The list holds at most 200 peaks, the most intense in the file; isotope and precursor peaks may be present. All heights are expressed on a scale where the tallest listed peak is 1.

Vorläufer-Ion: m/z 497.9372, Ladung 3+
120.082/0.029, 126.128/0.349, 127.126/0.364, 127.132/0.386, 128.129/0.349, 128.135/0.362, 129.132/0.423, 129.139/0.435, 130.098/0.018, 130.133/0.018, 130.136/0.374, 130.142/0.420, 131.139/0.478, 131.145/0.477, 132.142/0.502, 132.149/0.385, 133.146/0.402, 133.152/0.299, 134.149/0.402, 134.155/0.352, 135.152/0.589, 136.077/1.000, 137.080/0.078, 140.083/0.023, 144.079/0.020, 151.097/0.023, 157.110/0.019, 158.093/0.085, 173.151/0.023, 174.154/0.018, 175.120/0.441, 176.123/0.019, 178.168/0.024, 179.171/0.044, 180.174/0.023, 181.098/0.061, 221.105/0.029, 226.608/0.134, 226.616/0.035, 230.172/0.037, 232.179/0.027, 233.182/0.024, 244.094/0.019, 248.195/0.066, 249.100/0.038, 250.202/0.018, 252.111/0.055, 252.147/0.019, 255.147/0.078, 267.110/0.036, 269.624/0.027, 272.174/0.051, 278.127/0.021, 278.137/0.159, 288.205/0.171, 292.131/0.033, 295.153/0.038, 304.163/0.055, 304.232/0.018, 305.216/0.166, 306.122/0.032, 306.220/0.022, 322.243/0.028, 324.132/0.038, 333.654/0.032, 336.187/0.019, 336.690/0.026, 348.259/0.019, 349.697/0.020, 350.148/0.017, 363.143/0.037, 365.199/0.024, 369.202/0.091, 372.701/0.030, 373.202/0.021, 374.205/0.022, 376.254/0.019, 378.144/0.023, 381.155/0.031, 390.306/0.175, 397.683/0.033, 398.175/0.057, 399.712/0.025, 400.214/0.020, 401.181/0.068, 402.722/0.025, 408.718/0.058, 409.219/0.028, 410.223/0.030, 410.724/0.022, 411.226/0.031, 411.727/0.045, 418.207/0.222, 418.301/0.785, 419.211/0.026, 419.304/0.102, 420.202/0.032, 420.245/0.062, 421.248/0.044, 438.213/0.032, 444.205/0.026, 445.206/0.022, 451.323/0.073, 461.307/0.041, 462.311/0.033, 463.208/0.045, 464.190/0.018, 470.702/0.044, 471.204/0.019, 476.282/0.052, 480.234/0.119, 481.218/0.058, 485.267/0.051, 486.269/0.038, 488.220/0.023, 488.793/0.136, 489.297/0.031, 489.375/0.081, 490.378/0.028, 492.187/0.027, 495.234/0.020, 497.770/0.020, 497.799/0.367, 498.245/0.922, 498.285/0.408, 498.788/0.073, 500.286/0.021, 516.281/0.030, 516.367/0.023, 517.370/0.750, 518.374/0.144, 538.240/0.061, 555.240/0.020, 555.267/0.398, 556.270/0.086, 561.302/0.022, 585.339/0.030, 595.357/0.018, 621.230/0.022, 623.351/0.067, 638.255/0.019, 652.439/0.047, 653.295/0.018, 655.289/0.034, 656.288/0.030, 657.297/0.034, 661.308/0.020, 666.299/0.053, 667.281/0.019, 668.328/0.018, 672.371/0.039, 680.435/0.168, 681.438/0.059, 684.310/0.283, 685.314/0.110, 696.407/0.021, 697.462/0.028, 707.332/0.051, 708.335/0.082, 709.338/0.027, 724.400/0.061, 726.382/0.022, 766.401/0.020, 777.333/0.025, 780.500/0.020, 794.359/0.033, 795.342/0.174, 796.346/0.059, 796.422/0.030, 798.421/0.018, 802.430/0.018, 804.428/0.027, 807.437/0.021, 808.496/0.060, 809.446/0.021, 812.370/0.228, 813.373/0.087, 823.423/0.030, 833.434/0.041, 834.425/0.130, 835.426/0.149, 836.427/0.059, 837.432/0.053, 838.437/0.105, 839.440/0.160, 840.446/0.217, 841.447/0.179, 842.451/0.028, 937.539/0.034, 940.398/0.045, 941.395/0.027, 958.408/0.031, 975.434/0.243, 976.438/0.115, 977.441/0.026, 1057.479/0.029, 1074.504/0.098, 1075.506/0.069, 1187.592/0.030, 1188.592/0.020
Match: [TMTpro]-LVYQEHNER
Conf.: confident, 99%
Modified residues: a TMTpro tag on the N-terminus | Elemental formula: C59[13C]7H103N17[15N]2O20 | Share of listed intensity explained: 69% | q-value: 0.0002 | Protein: Unconventional myosin-IXa (Myo9a, Q8C170)
Fragment assignments: 126.128: tag reporter; 127.126: tag reporter; 127.132: tag reporter; 128.129: tag reporter; 128.135: tag reporter; 129.132: tag reporter; 129.139: tag reporter; 130.133: tag reporter; 130.136: tag reporter; 130.142: tag reporter; 131.139: tag reporter; 131.145: tag reporter; 132.142: tag reporter; 132.149: tag reporter; 133.146: tag reporter; 133.152: tag reporter; 134.149: tag reporter; 134.155: tag reporter; 135.152: tag reporter; 136.077: imm. Y; 137.080: imm. Y+i; 157.110: y1-H2O; 158.093: y1-NH3; 175.120: y1; 176.123: y1+i; 244.094: int. NE; 249.100: int. EH-H2O; 252.111: int. HN; 267.110: int. EH; 269.624: y4-NH3^2; 278.137: y4^2; 292.131: int. YQ; 304.163: y2; 305.216: tag ion; 306.220: tag ion+i; 333.654: y5-H2O^2; 363.143: int. EHN-H2O; 381.155: int. EHN; 390.306: a1; 397.683: y6-H2O^2; 398.175: y6-NH3^2; 401.181: y3-NH3; 418.207: y3; 418.301: b1; 419.211: y3+i; 419.304: b1+i; 488.220: y7^2; 489.375: a2; 490.378: a2+i; 517.370: b2; 518.374: b2+i; 538.240: y4-NH3; 555.267: y4; 556.270: y4+i; 652.439: a3; 666.299: y5-H2O; 667.281: y5-NH3; 680.435: b3; 681.438: b3+i; 684.310: y5; 685.314: y5+i; 780.500: a4; 794.359: y6-H2O; 795.342: y6-NH3; 796.346: y6-NH3+i; 808.496: b4; 812.370: y6; 813.373: y6+i; 937.539: b5; 958.408: y7-NH3; 975.434: y7; 976.438: y7+i; 977.441: y7+2i; 1057.479: y8-NH3; 1074.504: y8; 1075.506: y8+i

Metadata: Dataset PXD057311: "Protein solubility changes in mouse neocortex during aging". The biological source of the sample is Mus musculus. Conditions of this sample: run type: fraction series; material: neocortex; fraction: basic pH fraction 64. enzyme=trypsin. Run on Orbitrap Exploris 480, fragmented with HCD.